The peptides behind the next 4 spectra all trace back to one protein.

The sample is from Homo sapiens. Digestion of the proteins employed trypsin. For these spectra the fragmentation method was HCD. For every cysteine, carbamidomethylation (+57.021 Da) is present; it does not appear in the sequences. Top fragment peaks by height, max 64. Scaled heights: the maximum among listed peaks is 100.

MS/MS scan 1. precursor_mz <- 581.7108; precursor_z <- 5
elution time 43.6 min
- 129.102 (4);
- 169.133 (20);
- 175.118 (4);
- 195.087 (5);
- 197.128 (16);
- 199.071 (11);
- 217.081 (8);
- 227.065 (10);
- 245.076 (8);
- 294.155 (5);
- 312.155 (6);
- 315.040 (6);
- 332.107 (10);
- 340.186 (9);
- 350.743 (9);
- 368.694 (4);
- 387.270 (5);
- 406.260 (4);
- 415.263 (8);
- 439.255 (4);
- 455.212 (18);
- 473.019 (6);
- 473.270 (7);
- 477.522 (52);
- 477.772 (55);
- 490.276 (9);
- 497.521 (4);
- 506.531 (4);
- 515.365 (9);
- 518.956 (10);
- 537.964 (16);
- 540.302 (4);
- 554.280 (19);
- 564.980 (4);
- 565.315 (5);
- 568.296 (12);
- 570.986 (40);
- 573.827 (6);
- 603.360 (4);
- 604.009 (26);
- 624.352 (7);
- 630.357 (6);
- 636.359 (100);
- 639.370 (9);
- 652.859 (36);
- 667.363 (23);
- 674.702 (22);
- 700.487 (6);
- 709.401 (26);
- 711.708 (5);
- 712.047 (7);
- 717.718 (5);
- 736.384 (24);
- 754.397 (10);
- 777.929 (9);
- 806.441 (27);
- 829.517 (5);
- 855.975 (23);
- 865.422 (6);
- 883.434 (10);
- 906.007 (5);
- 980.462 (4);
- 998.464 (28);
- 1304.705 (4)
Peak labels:
- y18^3+, 636.36
- y16^3+, 570.99
- y12^2+, 652.86
- b9, 998.46
- y15^2+, 806.44
- y13^2+, 709.40
- y17^3+, 604.01
- b7-H2O, 736.38
- b6, 667.36
- y16^2+, 855.98
- y19^3+, 674.70
- a2, 169.13
- b5, 554.28
- int. PLED, 455.21
- b2, 197.13
- y15^3+, 537.96
- int. PLEDL, 568.30
- int. SE-H2O, 199.07
- b8, 883.43
- y14^3+, 518.96
- int. ED-H2O, 227.07
- b7, 754.40
- int. SED, 332.11
- y4, 515.37
- a6, 639.37
- int. PLE, 340.19
- y6^2+, 350.74
- int. PVVGH, 490.28
- y14^2+, 777.93
- int. SE, 217.08
- y7^2+, 415.26
- int. ED, 245.08
- y13^3+, 473.27
- y11^2+, 624.35
- b8-H2O, 865.42
- y6, 700.49
- int. DPV, 312.16
- y10^2+, 573.83
- y10-NH3^2+, 565.32
- int. GH, 195.09
- y3, 387.27
- int. VGH, 294.16
- y20^3+, 717.72
- y7, 829.52
- y1, 175.12
- y12, 1304.71
- y7-H2O^2+, 406.26
- b4, 439.26
- int. PVVGHL, 603.36
- b9-H2O, 980.46
Best hit: VPLEDLSEDPVVGHLGTSTEEGKKVLR
Estimated probability: 0.98
Alternative assignments: none

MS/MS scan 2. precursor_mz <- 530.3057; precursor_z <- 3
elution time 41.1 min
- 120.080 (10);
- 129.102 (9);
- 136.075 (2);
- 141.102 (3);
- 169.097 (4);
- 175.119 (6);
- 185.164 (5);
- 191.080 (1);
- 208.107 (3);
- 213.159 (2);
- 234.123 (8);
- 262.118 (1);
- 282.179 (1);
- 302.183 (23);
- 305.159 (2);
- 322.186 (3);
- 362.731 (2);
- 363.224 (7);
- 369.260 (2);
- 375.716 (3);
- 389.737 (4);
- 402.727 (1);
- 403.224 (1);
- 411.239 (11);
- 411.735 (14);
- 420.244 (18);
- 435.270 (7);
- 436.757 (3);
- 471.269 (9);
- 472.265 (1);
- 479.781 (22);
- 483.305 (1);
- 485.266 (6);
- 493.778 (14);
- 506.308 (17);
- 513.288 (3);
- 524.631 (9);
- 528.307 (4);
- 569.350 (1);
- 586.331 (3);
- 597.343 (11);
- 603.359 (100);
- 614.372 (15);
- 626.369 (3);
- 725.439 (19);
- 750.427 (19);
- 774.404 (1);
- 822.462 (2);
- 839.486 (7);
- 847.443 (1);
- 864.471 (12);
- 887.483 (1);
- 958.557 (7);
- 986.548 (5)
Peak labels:
- y5, 603.36
- y5^2+, 302.18
- y6, 750.43
- b7, 725.44
- b8^2+, 420.24
- y4, 506.31
- b9^2+, 493.78
- b8-NH3^2+, 411.74
- y7, 864.47
- b8-H2O^2+, 411.24
- b6, 597.34
- immonium F, 120.08
- prec-NH3^3+, 524.63
- int. NF-CO, 234.12
- b7^2+, 363.22
- b8, 839.49
- y3, 435.27
- a9, 958.56
- y1, 175.12
- b9-NH3^2+, 485.27
- a2, 185.16
- b9, 986.55
- int. PA, 169.10
- y6^2+, 375.72
- y5-NH3, 586.33
- int. PA-CO, 141.10
- y2, 322.19
- b2, 213.16
- b3, 369.26
- y2-NH3, 305.16
- b8-NH3, 822.46
- b4, 483.31
- int. PAI, 282.18
- y7-NH3, 847.44
- a6, 569.35
- int. NF, 262.12
Best hit: VLRNGGKNFPAIFR
Estimated probability: 0.99
Alternative assignments: none

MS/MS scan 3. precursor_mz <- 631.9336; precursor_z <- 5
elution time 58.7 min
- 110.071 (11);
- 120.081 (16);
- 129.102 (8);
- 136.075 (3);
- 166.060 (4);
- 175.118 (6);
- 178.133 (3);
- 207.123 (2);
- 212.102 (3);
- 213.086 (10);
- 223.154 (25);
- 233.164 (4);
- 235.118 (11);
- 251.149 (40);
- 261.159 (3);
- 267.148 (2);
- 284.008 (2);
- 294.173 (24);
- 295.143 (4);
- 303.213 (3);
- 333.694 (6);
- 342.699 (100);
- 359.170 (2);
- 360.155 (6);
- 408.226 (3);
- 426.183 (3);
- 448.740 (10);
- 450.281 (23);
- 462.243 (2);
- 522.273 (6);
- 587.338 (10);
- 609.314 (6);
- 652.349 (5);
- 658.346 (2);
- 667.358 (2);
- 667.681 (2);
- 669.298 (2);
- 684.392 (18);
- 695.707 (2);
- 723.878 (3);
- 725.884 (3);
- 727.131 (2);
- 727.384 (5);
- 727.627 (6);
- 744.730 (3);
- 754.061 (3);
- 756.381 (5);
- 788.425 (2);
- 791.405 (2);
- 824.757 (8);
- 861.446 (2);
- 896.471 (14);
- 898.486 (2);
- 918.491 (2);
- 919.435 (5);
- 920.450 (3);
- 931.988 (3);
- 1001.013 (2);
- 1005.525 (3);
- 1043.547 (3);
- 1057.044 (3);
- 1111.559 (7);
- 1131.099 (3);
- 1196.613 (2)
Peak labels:
- y5^2+, 342.70
- b2, 251.15
- a2, 223.15
- y4^2+, 294.17
- y3, 450.28
- y5, 684.39
- immonium F, 120.08
- y7, 896.47
- int. PH, 235.12
- immonium H, 110.07
- int. PD, 213.09
- y4, 587.34
- y7^2+, 448.74
- b20^3+, 824.76
- y8^2+, 522.27
- y1, 175.12
- b5, 609.31
- int. FPD, 360.16
- b7, 919.44
- b6, 756.38
- y10^2+, 652.35
- int. FL-CO, 233.16
- int. FF, 295.14
- int. PN, 212.10
- int. FL, 261.16
- int. FFL, 408.23
- immonium Y, 136.08
- b12^2+, 723.88
- y11^2+, 725.88
- b18^3+, 754.06
- int. MFF, 426.18
- y8, 1043.55
- y2, 303.21
- int. PNF, 359.17
- int. PH-CO, 207.12
- b4, 462.24
- y6^3+, 267.15
- int. PNFFY, 669.30
- y12^2+, 791.41
Best hit: HLPNFFYKGQLTKMFFLFPDPHFKR
Estimated probability: 0.99
Alternative assignments: none

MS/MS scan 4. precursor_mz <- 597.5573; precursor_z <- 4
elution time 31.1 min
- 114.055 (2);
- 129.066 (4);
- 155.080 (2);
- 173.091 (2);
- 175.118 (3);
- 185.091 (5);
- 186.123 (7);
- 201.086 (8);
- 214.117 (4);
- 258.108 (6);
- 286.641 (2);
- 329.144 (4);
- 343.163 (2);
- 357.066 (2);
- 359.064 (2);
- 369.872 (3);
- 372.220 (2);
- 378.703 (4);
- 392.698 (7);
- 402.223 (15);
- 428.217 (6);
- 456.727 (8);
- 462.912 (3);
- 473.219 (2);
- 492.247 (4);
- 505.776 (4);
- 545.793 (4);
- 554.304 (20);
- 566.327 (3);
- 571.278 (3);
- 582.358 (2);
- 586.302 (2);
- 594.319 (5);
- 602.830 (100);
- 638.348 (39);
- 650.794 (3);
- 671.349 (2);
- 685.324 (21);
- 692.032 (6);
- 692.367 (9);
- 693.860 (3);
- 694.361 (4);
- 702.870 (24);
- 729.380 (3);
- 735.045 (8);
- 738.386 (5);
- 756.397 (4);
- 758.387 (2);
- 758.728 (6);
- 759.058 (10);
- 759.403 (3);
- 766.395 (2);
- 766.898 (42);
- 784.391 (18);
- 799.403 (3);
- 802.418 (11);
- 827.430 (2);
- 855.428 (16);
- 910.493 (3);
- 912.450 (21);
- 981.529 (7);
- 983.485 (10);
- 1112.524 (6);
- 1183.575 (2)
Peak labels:
- y9^2+, 602.83
- y13^2+, 766.90
- y10^2+, 638.35
- y11^2+, 702.87
- b6, 685.32
- b9, 912.45
- y8^2+, 554.30
- b7, 784.39
- b8, 855.43
- y9^3+, 402.22
- y14^2+, 802.42
- y20^3+ iso1, 759.06
- b10, 983.49
- y18^3+ iso1, 692.37
- b9^2+, 456.73
- y19^3+, 735.05
- int. AE, 201.09
- b7^2+, 392.70
- int. NV-CO, 186.12
- b11, 1112.52
- y18^3+, 692.03
- y20^3+, 758.73
- int. GAE, 258.11
- b8^2+, 428.22
- y12^2+, 738.39
- y9-NH3^2+, 594.32
- b2, 185.09
- y8-NH3^2+, 545.79
- int. AG, 129.07
- b10^2+, 492.25
- y7^2+, 505.78
- int. AGAE, 329.14
- a7, 756.40
- y11-NH3^2+, 694.36
- int. NV, 214.12
- y11-H2O^2+, 693.86
- y8^3+, 369.87
- y1, 175.12
- y12-H2O^2+, 729.38
- b5, 571.28
- y13-NH3^2+, 758.39
- a8, 827.43
- int. AE-CO, 173.09
- b1, 114.06
- b6^2+, 343.16
Best hit: (+42.01)-AAETRNVAGAEAPPPQKRYYR
Estimated probability: 0.99
Alternative assignments: none

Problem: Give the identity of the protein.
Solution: tRNA (guanine-N(7)-)-methyltransferase (METTL1, Q9UBP6).

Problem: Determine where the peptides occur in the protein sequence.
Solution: AAETRNVAGAEAPPPQKRYYR (2-22), HLPNFFYKGQLTKMFFLFPDPHFKR (144-168), VPLEDLSEDPVVGHLGTSTEEGKKVLR (220-246), VLRNGGKNFPAIFR (244-257).

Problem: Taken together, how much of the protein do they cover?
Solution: Covered residues: 84/276 (30%).